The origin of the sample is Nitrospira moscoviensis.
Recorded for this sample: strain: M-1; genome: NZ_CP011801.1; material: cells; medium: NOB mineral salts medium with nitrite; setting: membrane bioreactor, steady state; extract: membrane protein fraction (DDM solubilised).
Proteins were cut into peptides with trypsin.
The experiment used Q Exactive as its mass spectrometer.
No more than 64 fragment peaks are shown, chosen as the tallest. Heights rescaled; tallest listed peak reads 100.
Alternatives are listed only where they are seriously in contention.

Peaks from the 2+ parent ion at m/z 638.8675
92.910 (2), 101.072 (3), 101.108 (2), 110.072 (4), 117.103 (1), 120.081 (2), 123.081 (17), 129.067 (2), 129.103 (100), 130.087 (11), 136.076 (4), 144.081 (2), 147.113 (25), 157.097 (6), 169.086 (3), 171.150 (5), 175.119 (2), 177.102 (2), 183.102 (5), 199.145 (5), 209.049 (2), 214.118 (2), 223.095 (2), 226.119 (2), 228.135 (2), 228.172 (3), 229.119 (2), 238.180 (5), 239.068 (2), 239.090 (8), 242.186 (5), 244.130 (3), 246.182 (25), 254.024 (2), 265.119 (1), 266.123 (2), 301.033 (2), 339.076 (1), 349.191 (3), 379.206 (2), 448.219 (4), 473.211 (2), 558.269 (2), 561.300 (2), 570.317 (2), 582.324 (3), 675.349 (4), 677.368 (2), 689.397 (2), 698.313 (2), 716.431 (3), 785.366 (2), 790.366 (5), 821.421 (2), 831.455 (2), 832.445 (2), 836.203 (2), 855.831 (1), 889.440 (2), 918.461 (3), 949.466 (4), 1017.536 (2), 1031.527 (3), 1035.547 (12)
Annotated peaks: 147.11: y1, 246.18: y2, 716.43: y6, 831.46: y7, 1035.55: y9, 582.32: y10++, 242.19: b2, 561.30: b5, 689.40: b6, 129.10: y1-H2O, 130.09: y1-NH3, 228.17: y2-H2O, 1017.54: y9-H2O, 448.22: int(KGFD), 101.07: immonium Q, 101.11: immonium K, 120.08: immonium F
Call: IKGFDKQVDVK
How sure: 0.99
Modifications: none
Elemental formula: C58H97N15O17
Theoretical neutral mass: 1275.7187 Da
Share of listed intensity explained: 59%
Backbone bonds with an ion: 7 of 10
Taxon: Nitrospira moscoviensis
Precursor neutral mass: 1275.720 Da
Residues whose order the peaks leave open: G3-F4, Q7-D9